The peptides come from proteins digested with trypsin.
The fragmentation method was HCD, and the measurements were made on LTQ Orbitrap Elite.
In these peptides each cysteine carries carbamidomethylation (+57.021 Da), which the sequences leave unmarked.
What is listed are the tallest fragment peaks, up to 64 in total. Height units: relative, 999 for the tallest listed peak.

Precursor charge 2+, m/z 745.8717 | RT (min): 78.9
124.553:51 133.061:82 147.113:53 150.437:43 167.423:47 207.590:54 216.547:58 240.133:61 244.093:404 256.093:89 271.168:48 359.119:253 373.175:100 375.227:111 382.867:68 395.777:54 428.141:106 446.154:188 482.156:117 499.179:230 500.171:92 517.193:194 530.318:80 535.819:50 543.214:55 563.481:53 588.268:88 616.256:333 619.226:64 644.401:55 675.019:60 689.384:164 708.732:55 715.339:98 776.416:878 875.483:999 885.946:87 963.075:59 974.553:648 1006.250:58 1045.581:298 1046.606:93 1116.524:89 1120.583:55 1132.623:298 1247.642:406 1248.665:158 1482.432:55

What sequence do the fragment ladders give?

At charge 2+, a precursor m/z of 745.8717 gives a neutral mass of 1489.729 Da.

y series (read from the C-terminus; start 19.018, water plus a proton):
y1 147.113: +128.095 = K
y? 375.227: +228.114 = a mass that would fit D + L/I, or E + V
y? 689.384: +314.157 = a mass that would fit K + W, or Q + W
y? 776.416: +87.032 = S
y? 875.483: +99.067 = V
y? 974.553: +99.070 = V
y? 1045.581: +71.028 = A
y? 1132.623: +87.042 = S
y? 1247.642: +115.019 = D
From the end of the y ladder to the whole peptide (MH+): 243.09 = a mass that would fit D + Q, or E + N, or G + W

In the b series, reading runs from the N-terminus and begins at a proton (1.007):
b2 244.093: +243.086 = a mass that would fit D + Q, or E + N, or G + W
b3 359.119: +115.026 = D
b4 446.154: +87.035 = S
b5 517.193: +71.039 = A
b6 616.256: +99.063 = V
b7 715.339: +99.083 = V
b? 1116.524: +401.185 = a stretch that the mass alone does not identify
From the last b ion to the whole peptide (MH+ - H2O): 356.20 = a stretch that the mass alone does not identify

Sequence with mass gaps: <gap 243.086>DSAVVS<gap 314.157><gap 228.114>K.

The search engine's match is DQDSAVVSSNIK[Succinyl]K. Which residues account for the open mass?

243.086 = DQ (calculated 243.086)
314.157 = SNI (calculated 314.159)
228.114 = K[Succinyl] (calculated 228.111)
The peptide's calculated mass is 1489.726 Da.

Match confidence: 95%
Peaks accounted for: 147.113: y1+; 244.093: b2+; 359.119: b3+; 373.175: internal DSAV; 375.227: y2+; 428.141: b4-H2O+; 446.154: b4+; 499.179: b5-H2O+; 500.171: b5-NH3+; 517.193: b5+; 616.256: b6+; 689.384: y5+; 715.339: b7+; 776.416: y6+; 875.483: y7+; 974.553: y8+; 1045.581: y9+; 1116.524: b11+; 1132.623: y10+; 1247.642: y11+